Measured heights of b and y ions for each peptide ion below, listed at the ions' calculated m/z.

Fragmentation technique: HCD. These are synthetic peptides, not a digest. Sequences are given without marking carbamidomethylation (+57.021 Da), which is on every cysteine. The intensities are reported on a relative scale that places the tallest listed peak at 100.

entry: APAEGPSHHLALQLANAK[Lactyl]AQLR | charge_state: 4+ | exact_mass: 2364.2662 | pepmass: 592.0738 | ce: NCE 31
M/Z|intensity [%]|Ion
169.097|61|b2+
175.119|53|y1+
240.134|3|b3+
288.203|32|y2+
369.177|18|b4+
374.175|1|b8++
416.262|26|y3+
426.198|2|b5+
436.751|5|y7++
437.226|13|b13+++
442.704|6|b9++
487.299|100|y4+
499.246|14|b10++
523.251|6|b6+
534.765|28|b11++
647.366|1|y17+++
650.678|3|b19+++
655.336|75|b13++
687.415|45|y5+
693.364|4|b20+++
709.387|5|y19+++
711.878|32|b14++
747.342|3|b8+
747.397|29|b15++
758.452|49|y6+
804.418|4|b16++
839.937|34|b17++
872.495|49|y7+
939.995|3|b18++
943.532|34|y8+
997.485|6|b10+
1056.616|1|y9+
1068.522|11|b11+
1309.665|5|b13+
1422.749|1|b14+
//

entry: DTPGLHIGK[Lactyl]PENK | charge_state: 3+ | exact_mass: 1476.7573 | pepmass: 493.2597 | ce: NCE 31
M/Z|intensity [%]|Ion
147.113|31|y1+
217.082|42|b2+
244.129|13|y4++
261.156|31|y2+
344.187|3|y5++
372.698|1|y6++
429.240|46|y7++
487.251|49|y4+
497.769|13|y8++
544.790|2|b10++
582.822|24|y10++
621.299|1|b6+
631.349|100|y11++
666.333|1|b12++
687.367|5|y5+
744.389|45|y6+
857.473|17|y7+
991.521|1|b9+
994.532|6|y8+
1164.637|2|y10+
//

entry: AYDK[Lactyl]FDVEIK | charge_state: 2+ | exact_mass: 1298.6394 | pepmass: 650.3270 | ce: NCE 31
M/Z|intensity [%]|Ion
147.113|84|y1+
235.108|59|b2+
260.197|52|y2+
350.135|11|b3+
389.239|20|y3+
406.677|3|b6++
475.763|5|y7++
488.308|52|y4+
520.732|9|b8++
533.277|3|y8++
550.251|19|b4+
577.274|3|b9++
603.335|64|y5+
614.808|2|y9++
750.403|91|y6+
812.346|4|b6+
950.519|29|y7+
1040.457|1|b8+
1065.546|100|y8+
1228.610|1|y9+
//

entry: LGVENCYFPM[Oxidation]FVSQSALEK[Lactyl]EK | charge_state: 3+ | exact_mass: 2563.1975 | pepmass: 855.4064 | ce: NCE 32
M/Z|intensity [%]|Ion
147.113|25|y1+
171.113|12|b2+
270.181|2|b3+
276.155|6|y2+
399.224|13|b4+
476.271|28|y3+
605.314|20|y4+
669.351|2|y11++
718.398|19|y5+
789.435|27|y6+
791.395|51|y13++
876.467|72|y7+
983.429|3|b8+
1004.526|16|y8+
1080.482|2|b9+
1091.558|100|y9+
1145.032|4|b19++
1148.019|5|y18++
1190.626|11|y10+
1337.695|4|y11+
//

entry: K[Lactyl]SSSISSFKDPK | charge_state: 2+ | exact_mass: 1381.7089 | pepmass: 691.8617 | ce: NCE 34
M/Z|intensity [%]|Ion
147.113|15|y1+
244.166|100|y2+
288.155|18|b2+
359.193|4|y3+
375.187|14|b3+
462.219|4|b4+
487.287|5|y4+
570.283|1|b10++
575.304|2|b5+
634.356|3|y5+
662.336|1|b6+
721.388|5|y6+
808.420|18|y7+
921.504|5|y8+
1008.536|8|y9+
1095.568|21|y10+
1139.558|54|b10+
1182.600|13|y11+
//

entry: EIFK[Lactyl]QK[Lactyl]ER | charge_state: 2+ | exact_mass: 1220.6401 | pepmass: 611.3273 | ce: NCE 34
M/Z|intensity [%]|Ion
175.119|20|y1+
243.134|18|b2+
304.162|14|y2+
390.202|1|b3+
416.730|12|y5++
490.264|15|y6++
504.278|42|y3+
590.318|2|b4+
632.336|97|y4+
832.452|74|y5+
979.521|100|y6+
1092.605|1|y7+
//

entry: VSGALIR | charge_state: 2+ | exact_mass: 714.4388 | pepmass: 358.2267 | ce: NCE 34
M/Z|intensity [%]|Ion
175.119|52|y1+
187.108|8|b2+
244.129|3|b3+
288.203|10|y2+
401.287|13|y3+
472.324|6|y4+
529.346|52|y5+
616.378|100|y6+
//

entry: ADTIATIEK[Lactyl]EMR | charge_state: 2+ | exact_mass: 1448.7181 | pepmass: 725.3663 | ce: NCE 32
M/Z|intensity [%]|Ion
175.119|100|y1+
187.071|22|b2+
288.119|29|b3+
306.159|14|y2+
401.203|3|b4+
435.202|4|y3+
439.226|1|y6++
472.240|6|b5+
508.269|1|b9++
638.310|1|b11++
764.361|14|y5+
815.415|12|b8+
877.445|19|y6+
978.492|39|y7+
1049.530|33|y8+
1162.614|7|y9+
1263.661|6|y10+
//

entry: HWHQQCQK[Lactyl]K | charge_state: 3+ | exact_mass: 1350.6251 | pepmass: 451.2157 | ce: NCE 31
M/Z|intensity [%]|Ion
147.113|100|y1+
231.106|41|b3++
295.135|41|b4++
324.146|35|b2+
347.229|45|y2+
359.164|24|b5++
439.180|6|b6++
446.221|87|y6++
461.204|58|b3+
475.287|12|y3+
514.751|8|y7++
589.263|29|b4+
607.790|8|y8++
717.322|18|b5+
//

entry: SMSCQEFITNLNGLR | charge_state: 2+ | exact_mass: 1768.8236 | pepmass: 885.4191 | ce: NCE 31
M/Z|intensity [%]|Ion
175.119|70|y1+
219.080|23|b2+
288.203|22|y2+
306.112|11|b3+
345.224|30|y3+
459.267|30|y4+
572.352|13|y5+
588.822|5|y10++
594.201|10|b5+
686.394|51|y6+
723.244|13|b6+
732.867|3|y12++
776.383|2|y13++
787.442|100|y7+
900.526|84|y8+
1047.595|82|y9+
1176.637|62|y10+
1198.487|2|b10+
1304.696|25|y11+
1311.571|1|b11+
1464.726|2|y12+
1551.758|5|y13+
//